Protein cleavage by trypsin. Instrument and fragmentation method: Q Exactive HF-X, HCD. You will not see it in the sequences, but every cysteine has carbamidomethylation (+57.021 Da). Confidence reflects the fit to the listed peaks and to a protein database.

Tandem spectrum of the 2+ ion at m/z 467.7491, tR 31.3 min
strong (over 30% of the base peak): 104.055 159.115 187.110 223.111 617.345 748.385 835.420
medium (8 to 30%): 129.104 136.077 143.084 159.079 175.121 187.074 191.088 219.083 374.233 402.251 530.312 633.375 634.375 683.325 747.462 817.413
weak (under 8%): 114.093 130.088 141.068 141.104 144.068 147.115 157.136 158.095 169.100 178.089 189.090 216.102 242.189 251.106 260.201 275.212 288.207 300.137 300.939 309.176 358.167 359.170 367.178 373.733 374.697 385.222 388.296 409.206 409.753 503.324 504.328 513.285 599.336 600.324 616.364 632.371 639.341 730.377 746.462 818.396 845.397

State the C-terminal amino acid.
R, that is, arginine.

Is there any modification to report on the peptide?
No modification to report.

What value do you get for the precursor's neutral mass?
Using (m/z − 1.00728) × 2, the mass is 933.484 Da.

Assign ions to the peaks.
175.121 [y1 +R], 288.207 [y2 +L], 402.251 [y3 +N], 530.312 [y4 +Q], 617.345 [y5 +S], 309.176 [y5++], 748.385 [y6 +M], 374.697 [y6++], 835.420 [y7 +S], 187.110 [b2 +VS], 158.095 [y1-NH3], 385.222 [y3-NH3], 513.285 [y4-NH3], 599.336 [y5-H2O], 600.324 [y5-NH3], 730.377 [y6-H2O], 817.413 [y7-H2O], 818.396 [y7-NH3], 409.206 [y7-H2O++], 169.100 [b2-H2O], 159.115 [a2], 191.088 [internal SM-CO], 216.102 [internal SQ], 219.083 [internal SM], 104.055 [immonium M]

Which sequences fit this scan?
VSMSQNLR
Assignment confidence: 0.99

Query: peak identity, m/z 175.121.
The peak at m/z 175.121 is assigned to y1, which represents the last residue (R), charge 1+.